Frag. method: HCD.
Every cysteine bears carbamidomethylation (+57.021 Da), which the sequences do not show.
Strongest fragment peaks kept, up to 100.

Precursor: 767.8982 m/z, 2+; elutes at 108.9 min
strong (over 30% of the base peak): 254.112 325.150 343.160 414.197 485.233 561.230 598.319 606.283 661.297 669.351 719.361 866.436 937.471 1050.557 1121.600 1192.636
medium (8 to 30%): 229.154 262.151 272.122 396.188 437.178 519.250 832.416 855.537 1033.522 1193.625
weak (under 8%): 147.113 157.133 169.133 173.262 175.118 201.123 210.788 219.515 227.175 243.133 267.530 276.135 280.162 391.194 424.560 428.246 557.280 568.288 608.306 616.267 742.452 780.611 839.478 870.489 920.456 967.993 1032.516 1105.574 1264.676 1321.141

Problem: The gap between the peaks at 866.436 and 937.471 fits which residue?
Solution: The interval measures 71.035 and matches alanine (A), residue mass 71.037.

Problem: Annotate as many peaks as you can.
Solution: y1 175.118; int. LS 201.123; b3-H2O 254.112; y2 262.151; b3 272.122; b4-H2O 325.150; b4 343.160; y3 391.194; b5-H2O 396.188; b5 414.197; b6 485.233; y4 519.250; b7 598.319; y5 606.283; b8 669.351; y6 719.361; y7 866.436; y8-NH3 920.456; y8 937.471; y9-NH3 1033.522; y9 1050.557; y10 1121.600; y11 1192.636

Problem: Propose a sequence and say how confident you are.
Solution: [Acetyl]-AGTAAALAFLSQESR (0.99)

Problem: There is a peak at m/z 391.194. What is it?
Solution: Ion: y3. m/z: 391.194. Corresponds to the last 3 residues (ESR), charge 1+.

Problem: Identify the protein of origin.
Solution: Nucleoplasmin-3 (NPM3, O75607), residues 3 to 17.

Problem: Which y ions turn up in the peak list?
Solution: y1, y2, y3, y4, y5, y6, y7, y8, y9, y10 and y11.

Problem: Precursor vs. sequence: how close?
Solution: The calculated m/z is 767.8966, so the error is +2.0 ppm.